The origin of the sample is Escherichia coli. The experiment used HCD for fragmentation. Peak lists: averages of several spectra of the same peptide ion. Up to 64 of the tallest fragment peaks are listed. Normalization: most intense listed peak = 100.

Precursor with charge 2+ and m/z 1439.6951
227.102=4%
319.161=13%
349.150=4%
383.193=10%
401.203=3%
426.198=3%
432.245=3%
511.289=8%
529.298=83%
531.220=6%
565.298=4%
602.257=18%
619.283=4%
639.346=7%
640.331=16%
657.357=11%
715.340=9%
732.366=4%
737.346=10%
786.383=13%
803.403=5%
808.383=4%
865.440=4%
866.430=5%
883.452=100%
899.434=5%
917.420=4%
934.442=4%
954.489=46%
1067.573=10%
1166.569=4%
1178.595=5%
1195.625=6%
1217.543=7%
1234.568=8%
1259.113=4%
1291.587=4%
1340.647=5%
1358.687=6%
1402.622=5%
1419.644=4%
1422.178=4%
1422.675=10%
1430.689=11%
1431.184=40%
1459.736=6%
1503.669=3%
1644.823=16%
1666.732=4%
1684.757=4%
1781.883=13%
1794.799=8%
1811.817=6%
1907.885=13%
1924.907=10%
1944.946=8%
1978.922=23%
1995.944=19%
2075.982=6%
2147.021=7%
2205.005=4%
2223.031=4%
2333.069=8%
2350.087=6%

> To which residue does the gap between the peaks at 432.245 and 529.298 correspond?
The separation is 97.053, consistent with proline (P) at residue mass 97.053.

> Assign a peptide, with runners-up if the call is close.
QAYGQALAMYHGQTYQIAPEQPLGDK
Estimated confidence: confident, 99%

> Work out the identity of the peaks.
227.10  internal PE
319.16  y3
349.15  internal YGQ
383.19  internal PLGD
426.20  internal APEQ
432.25  y4
511.29  y5-H2O
529.30  y5
531.22  b5-NH3
565.30  internal PEQPL
602.26  b6-NH3
619.28  b6
639.35  y6-H2O
640.33  y6-NH3
657.36  y6
715.34  b7-NH3
732.37  b7
803.40  b8
865.44  y8-H2O
866.43  y8-NH3
883.45  y8
917.42  b9-NH3
934.44  b9
954.49  y9
1067.57  y10
1178.60  y11-NH3
1195.63  y11
1217.54  b11-NH3
1234.57  b11
1291.59  b12
1358.69  y12
1402.62  b13-NH3
1419.64  b13
1430.69  p-H2O 2+
1431.18  p-NH3 2+
1459.74  y13
1503.67  b14-NH3
1644.82  y15
1666.73  b15-NH3
1781.88  y16
1794.80  b16-NH3
1811.82  b16
1907.89  b17-NH3
1924.91  b17
1944.95  y17
1978.92  b18-NH3
1995.94  b18
2075.98  y18
2147.02  y19
2205.01  b20-NH3
2333.07  b21-NH3
2350.09  b21

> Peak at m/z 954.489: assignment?
The peak at m/z 954.489 is the ion y9, which here means the last 9 residues (APEQPLGDK), charge 1+.

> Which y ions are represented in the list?
y3, y4, y5, y6, y8, y9, y10, y11, y12, y13, y15, y16, y17, y18 and y19.